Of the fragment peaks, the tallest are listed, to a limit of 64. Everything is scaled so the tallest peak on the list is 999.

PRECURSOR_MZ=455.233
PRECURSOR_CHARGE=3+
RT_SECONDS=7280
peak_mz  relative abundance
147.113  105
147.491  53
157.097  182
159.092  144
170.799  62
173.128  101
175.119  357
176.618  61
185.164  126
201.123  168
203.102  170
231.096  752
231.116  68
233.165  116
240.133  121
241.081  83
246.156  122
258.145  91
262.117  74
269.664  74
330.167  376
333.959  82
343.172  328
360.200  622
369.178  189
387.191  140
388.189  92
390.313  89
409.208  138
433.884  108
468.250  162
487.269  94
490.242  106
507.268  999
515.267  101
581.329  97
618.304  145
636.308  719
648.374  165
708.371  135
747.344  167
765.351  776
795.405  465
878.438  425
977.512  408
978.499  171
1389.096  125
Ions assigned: y1 (175.119), y2 (246.156), y3 (360.200), y4 (507.268), y5 (636.308), y6 (765.351), y7 (878.438), y8 (977.512), b2 (157.097), b3 (258.145), b4 (387.191), y3-NH3 (343.172), y4-NH3 (490.242), y5-H2O (618.304), y6-H2O (747.344), b3-H2O (240.133), b4-H2O (369.178), b5-H2O (468.250), b6-H2O (581.329), int. VT-CO (173.128), int. VT (201.123), int. TE-CO (203.102), int. TE (231.096), int. FN (262.117), int. VTE (330.167)
First choice: GVTEVLEEFNAR (very strong)
Modifications: none
Chemical formula: C59H94N16O21
Monoisotopic mass: 1362.6779 Da
Matched intensity: 75%
Backbone bonds with an ion: 10 of 11
From protein: Solute-binding protein family 3/N-terminal domain-containing protein (Bd1343, Q6MNB6)
Measured neutral mass: 1362.677 Da
Order taken from the database: G1-V2

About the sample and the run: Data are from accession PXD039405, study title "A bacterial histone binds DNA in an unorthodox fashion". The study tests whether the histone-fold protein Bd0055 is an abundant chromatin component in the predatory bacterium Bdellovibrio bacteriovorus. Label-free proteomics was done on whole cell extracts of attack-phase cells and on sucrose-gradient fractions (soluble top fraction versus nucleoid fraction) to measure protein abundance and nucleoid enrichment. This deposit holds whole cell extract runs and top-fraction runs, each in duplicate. Sample details: organism: Bdellovibrio bacteriovorus; material: cells; extract: whole cell extract; method: Q Exactive, HCD, 120 min gradient. Digestion of the proteins employed trypsin. These are HCD spectra.